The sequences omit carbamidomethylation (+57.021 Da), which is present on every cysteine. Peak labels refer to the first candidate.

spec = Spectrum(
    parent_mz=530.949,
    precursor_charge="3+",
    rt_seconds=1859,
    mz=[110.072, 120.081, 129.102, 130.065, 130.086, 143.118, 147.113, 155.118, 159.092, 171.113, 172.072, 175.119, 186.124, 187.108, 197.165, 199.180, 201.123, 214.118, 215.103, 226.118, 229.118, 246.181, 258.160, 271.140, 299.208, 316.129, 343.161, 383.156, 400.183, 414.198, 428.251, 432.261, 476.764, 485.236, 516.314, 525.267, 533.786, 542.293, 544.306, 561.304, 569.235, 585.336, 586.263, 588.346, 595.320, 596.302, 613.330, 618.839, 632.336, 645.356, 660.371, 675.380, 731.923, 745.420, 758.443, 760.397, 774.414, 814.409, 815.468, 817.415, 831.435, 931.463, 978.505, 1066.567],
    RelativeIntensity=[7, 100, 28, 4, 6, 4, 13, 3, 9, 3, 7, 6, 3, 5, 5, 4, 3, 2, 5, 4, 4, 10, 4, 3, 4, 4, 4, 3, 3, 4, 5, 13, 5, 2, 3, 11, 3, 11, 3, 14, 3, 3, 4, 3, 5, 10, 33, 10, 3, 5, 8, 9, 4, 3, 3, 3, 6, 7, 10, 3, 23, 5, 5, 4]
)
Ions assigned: y1 +K (147.113); y2 +V (246.181); y3 +W (432.261); y4 +E (561.304); y5 +V (660.371); y6 +N (774.414); y7 +G (831.435); y8 +F (978.505); b3 +KAV (299.208); b4 +E (428.251); b5 +N (542.293); b6 +A (613.330); b7 +F (760.397); b8 +G (817.415); b9 +N (931.463); y1-H2O (129.102); y1-NH3 (130.086); y7-NH3 (814.409); b6-H2O (595.320); b6-NH3 (596.302); a6 (585.336); int(AV-CO) (143.118); int(AV) (171.113); int(GN) (172.072); int(NV-CO) (186.124); int(VE-CO) (201.123); int(NV) (214.118); int(VE) (229.118); int(GNV) (271.140); int(EW) (316.129); int(VEN) (343.161); int(GNVE) (400.183); int(AVEN) (414.198); F immonium (120.081); W immonium (159.092)
Proposed peptide: KAVENAFGNVEWVK (99%)
Chemical formula: C73H111N19O21; Monoisotopic mass: 1589.8202 Da; Matched intensity: 73%; Bond coverage: 11 of 13; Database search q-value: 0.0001
Looks chimeric with: KLIGLGGHGLEIVER/3 at m/z 530.98, with y1 (175.119); y4 (516.314); y5 (645.356); y6 (758.443); y10 (1066.567)

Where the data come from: Sample details: organism: SEM1b microbial consortium (Ruminiclostridium thermocellum, Coprothermobacter proteolyticus, Methanothermobacter thermautotrophicus and others); material: cells from culture; medium: spruce cellulose medium; time: 23 h. The digestion used trypsin. Fragmentation: HCD; instrument: Q Exactive.